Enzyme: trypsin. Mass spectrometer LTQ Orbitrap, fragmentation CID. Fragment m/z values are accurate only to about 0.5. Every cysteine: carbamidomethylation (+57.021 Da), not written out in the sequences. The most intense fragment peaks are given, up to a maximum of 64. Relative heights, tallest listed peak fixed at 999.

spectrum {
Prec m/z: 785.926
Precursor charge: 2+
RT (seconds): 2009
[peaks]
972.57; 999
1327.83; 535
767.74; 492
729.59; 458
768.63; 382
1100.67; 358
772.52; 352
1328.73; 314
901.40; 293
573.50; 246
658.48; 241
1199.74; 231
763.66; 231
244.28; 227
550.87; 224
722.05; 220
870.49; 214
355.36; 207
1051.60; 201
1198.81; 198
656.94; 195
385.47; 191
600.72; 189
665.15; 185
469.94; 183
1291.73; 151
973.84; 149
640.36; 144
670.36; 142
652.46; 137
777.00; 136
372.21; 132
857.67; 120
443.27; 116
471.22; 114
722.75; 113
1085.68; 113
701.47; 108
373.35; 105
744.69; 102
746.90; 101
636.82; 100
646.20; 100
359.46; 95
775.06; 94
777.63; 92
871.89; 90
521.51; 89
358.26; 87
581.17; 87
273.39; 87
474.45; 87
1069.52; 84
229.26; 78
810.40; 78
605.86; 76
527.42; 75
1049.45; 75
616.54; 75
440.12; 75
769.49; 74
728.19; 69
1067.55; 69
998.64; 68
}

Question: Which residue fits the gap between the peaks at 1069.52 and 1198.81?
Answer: Subtraction gives 129.29, which matches the residue mass of glutamate (E) (129.04).

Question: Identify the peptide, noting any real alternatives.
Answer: IEEVKAEAKAEEPK
Reliability: secure

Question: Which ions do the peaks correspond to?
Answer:
- 244.28: y2
- 372.21: b3
- 443.27: a4
- 471.22: b4
- 550.87: y10(2+)
- 573.50: y5
- 652.46: b6-H2O
- 665.15: y12(2+)
- 670.36: b6
- 701.47: y6
- 729.59: y13(2+)
- 772.52: y7
- 777.00: precursor-H2O(2+)
- 870.49: b8
- 901.40: y8
- 972.57: y9
- 998.64: b9
- 1051.60: b10-H2O
- 1069.52: b10
- 1100.67: y10
- 1198.81: b11
- 1199.74: y11
- 1327.83: b12

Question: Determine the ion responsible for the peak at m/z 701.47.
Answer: The peak at m/z 701.47 is the ion y6, which here means the last 6 residues (KAEEPK), charge 1+.

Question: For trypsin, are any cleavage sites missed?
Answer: Missed cleavage count: 2; located after K5 and K9.

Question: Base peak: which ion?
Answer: m/z 972.57, ion y9, the last 9 residues (AEAKAEEPK), charge 1+.